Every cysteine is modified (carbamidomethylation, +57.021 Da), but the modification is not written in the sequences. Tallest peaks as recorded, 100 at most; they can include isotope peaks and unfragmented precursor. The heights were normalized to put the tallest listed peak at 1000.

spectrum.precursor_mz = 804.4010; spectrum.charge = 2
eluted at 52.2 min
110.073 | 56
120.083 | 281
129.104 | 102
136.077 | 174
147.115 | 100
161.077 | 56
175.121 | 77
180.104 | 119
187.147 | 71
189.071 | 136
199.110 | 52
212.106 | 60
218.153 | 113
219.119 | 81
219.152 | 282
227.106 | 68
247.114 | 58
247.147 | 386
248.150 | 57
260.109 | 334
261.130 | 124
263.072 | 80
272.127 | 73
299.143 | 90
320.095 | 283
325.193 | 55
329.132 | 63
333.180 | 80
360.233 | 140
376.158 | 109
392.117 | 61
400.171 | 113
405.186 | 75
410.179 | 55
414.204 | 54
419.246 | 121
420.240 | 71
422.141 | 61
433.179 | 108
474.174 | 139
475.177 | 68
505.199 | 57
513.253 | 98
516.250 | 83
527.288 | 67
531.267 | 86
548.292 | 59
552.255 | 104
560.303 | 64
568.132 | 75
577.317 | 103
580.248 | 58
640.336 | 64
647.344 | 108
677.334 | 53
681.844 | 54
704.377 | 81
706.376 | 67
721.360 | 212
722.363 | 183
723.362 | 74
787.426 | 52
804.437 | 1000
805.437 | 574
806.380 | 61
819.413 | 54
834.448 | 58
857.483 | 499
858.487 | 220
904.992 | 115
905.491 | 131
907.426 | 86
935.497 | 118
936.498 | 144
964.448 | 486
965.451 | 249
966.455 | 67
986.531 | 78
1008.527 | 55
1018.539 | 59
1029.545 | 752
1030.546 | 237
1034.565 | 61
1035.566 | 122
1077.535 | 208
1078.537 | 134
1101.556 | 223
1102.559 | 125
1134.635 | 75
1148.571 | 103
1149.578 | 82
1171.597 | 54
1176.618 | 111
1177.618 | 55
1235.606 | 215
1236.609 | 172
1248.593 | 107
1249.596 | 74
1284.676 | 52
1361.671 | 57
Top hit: GMALSAIGTEEEPFR 0.99
Modifications: none | Chemical formula: C69H110N18O24S | Calculated mass: 1606.7661 Da | Intensity explained: 23% | Source protein: UPF0302 protein RAK27_17530 (RAK27_17530, A0AAW9JUD8) | Organism: Carnobacterium maltaromaticum | Measured neutral mass: 1606.787 Da | Order taken from the database: G1-M2, P13-F14
What each peak is: 120.08: immonium F, 161.08: a2, 175.12: y1, 189.07: b2, 260.11: b3, 419.25: y3, 513.25: b6-H2O, 531.27: b6, 548.29: y4, 677.33: y5, 806.38: y6, 907.43: y7, 964.45: y8, 965.45: y8 M+1, 966.46: y8 M+2, 1077.54: y9, 1078.54: y9 M+1, 1148.57: y10, 1149.58: y10 M+1, 1235.61: y11, 1236.61: y11 M+1
Likely co-fragmented peptide: GDM(ox)LFPIDQVASSGR [z=2] - 320.10: b3, 433.18: b4, 580.25: b5, 704.38: y7, 1029.55: y10, 1176.62: y11

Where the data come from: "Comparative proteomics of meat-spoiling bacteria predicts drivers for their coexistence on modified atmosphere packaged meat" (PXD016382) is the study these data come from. Experimental condition: material: bacterial cells; medium: meat simulation medium; time: exponential growth phase. Protein cleavage by trypsin. Which instrument and fragmentation? Q Exactive HF-X and HCD.